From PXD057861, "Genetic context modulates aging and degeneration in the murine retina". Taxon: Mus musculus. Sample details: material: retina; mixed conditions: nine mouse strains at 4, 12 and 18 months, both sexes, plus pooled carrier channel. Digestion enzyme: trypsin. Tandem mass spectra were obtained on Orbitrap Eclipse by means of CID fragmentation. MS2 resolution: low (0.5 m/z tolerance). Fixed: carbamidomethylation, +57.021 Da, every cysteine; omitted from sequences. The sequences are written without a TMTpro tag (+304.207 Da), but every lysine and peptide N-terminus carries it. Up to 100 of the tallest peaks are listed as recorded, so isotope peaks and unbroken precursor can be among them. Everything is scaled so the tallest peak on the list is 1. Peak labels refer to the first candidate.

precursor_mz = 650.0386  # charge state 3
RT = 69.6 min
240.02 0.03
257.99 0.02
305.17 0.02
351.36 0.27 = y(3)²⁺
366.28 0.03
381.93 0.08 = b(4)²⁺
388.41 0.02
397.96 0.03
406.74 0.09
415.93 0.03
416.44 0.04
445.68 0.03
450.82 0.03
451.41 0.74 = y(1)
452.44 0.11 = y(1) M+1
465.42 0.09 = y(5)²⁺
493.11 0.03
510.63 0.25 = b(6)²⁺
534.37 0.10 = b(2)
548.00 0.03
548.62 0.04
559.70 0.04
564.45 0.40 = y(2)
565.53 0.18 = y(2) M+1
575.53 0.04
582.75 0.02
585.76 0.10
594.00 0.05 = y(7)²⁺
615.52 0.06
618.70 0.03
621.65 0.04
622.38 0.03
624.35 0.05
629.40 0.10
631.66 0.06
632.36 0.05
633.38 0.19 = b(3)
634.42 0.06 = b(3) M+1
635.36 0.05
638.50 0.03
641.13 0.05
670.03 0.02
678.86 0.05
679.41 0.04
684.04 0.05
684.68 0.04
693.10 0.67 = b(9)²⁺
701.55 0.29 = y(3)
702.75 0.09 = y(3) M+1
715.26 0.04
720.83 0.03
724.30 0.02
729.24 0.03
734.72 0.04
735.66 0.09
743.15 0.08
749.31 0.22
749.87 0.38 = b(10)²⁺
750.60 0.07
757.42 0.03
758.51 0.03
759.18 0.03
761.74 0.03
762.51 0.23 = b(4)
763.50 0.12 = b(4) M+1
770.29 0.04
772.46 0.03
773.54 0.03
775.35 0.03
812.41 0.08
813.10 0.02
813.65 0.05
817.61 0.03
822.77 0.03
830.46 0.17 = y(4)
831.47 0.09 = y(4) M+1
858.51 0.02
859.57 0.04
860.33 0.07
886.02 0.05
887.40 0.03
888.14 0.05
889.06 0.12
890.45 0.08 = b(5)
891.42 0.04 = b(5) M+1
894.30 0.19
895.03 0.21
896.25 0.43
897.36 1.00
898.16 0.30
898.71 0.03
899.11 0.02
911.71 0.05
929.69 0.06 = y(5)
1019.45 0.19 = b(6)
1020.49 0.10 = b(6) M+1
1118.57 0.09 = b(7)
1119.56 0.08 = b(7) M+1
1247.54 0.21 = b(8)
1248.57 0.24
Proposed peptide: TQVEQEVEHLK
Assignment confidence: 0.99
Modifications: only the fixed ones
Molecular formula: C73[13C]14H144N18[15N]4O27
Calculated mass: 1947.0922 Da
Precursor error: +0.9 ppm
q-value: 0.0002
Order not fixed by the main ion series: T1-Q2